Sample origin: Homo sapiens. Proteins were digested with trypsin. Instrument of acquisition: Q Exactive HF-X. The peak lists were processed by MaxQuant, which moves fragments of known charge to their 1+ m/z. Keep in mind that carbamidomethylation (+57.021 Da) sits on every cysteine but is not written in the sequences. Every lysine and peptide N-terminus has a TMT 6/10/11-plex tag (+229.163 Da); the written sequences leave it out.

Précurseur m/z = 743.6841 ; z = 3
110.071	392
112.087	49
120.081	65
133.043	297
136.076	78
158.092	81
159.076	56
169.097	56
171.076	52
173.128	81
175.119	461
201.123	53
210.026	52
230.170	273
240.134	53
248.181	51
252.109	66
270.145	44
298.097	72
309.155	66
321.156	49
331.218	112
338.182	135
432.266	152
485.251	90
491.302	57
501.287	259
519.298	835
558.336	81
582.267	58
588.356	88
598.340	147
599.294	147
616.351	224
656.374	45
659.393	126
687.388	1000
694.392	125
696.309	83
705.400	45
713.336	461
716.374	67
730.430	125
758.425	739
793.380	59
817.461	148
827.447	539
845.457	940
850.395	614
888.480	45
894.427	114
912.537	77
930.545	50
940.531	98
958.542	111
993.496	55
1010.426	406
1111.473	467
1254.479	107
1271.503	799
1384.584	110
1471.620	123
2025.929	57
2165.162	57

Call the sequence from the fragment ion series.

The precursor ion at m/z 743.6841 carries charge 3+, so its neutral mass is 2228.030 Da.

The y-ion series, read from the C-terminus, with a start of 19.018 (water plus a proton):
y1 175.119: +156.101 = R
y2 338.182: +163.063 = Y
y3 485.251: +147.069 = F
y4 599.294: +114.043 = N
y5 713.336: +114.042 = N
y6 850.395: +137.059 = H
y7 1010.426: +160.031 = C(+57.02)
y8 1111.473: +101.047 = T
y9 1271.503: +160.030 = C(+57.02)
y10 1384.584: +113.081 = L/I
y11 1471.620: +87.036 = S
Remainder from the last y ion to MH+: 757.42 = a stretch of undetermined residues

The b ladder begins at 1.007 (a proton) and is read from the N-terminus:
b1 331.218: +330.211 = T with the terminal +229.16
b2 432.266: +101.048 = T
b3 519.298: +87.032 = S
b4 616.351: +97.053 = P
b5 687.388: +71.037 = A
b6 758.425: +71.037 = A
b7 845.457: +87.032 = S
b8 958.542: +113.085 = L/I

This spectrum was matched to TTSPAASICTCHNNFYR, which has a computed mass of 2228.031 Da. Caveat: nothing in these steps tells L from I.

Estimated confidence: almost certain, 99%
Identified fragments:
175.12  y1
338.18  y2
485.25  y3
599.29  y4
713.34  y5
850.40  y6
1010.43  y7
1111.47  y8
1271.50  y9
1384.58  y10
1471.62  y11
331.22  b1
432.27  b2
519.30  b3
616.35  b4
687.39  b5
758.43  b6
845.46  b7
958.54  b8
158.09  y1-NH3
321.16  y2-NH3
582.27  y4-NH3
696.31  y5-NH3
1254.48  y9-NH3
501.29  b3-H2O
598.34  b4-H2O
827.45  b7-H2O
940.53  b8-H2O
491.30  a3
588.36  a4
659.39  a5
730.43  a6
817.46  a7
930.55  a8
159.08  internal AS
169.10  internal PA
173.13  internal SI-CO
201.12  internal SI
240.13  internal PAA
252.11  internal HN
298.10  internal CH
110.07  immonium H
112.09  immonium R-NH3
120.08  immonium F
133.04  immonium C(cam)
136.08  immonium Y
230.17  intact tag